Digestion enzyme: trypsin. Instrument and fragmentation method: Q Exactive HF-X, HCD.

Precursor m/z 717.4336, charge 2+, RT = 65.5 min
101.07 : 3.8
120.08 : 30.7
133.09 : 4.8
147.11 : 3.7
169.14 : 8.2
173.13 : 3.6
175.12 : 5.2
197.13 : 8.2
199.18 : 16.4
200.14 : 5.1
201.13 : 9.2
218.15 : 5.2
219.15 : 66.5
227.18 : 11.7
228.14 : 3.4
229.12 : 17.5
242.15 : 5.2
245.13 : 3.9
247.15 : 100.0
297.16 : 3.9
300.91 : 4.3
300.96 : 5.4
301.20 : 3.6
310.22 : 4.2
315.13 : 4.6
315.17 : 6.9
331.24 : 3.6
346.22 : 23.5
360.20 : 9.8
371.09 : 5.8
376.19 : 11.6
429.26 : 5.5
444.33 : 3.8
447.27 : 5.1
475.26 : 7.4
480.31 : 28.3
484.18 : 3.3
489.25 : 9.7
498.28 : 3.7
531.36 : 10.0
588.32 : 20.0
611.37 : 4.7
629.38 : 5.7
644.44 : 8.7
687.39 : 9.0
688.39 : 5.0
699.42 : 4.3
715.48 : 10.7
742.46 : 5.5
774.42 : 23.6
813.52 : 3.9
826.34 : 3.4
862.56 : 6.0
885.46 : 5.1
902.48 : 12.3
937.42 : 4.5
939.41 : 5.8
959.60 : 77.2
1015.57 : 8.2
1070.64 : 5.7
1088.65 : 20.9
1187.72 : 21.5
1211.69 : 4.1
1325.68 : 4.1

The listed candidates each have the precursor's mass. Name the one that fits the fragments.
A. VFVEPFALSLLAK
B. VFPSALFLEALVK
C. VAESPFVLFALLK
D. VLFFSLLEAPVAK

Choice A, VFVEPFALSLLAK. b and y ions matched to peaks: 15 for A, 3 for B, 2 for C and 2 for D.

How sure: 99%
Peak labels: imm. F (120.08) | y1 (147.11) | internal LL-28 (199.18) | y2-18 (200.14) | y2-17 (201.13) | y2 (218.15) | a2 (219.15) | internal LL (227.18) | internal VE (229.12) | internal PF (245.13) | b2 (247.15) | y3 (331.24) | b3 (346.22) | internal FVE (376.19) | internal PFAL (429.26) | y4 (444.33) | a4 (447.27) | b4 (475.26) | y9^2 (480.31) | y5 (531.36) | internal PFALSL (629.38) | y6 (644.44) | y7 (715.48) | y8 (862.56) | y9 (959.60) | y10-18 (1070.64) | y10 (1088.65) | y11 (1187.72)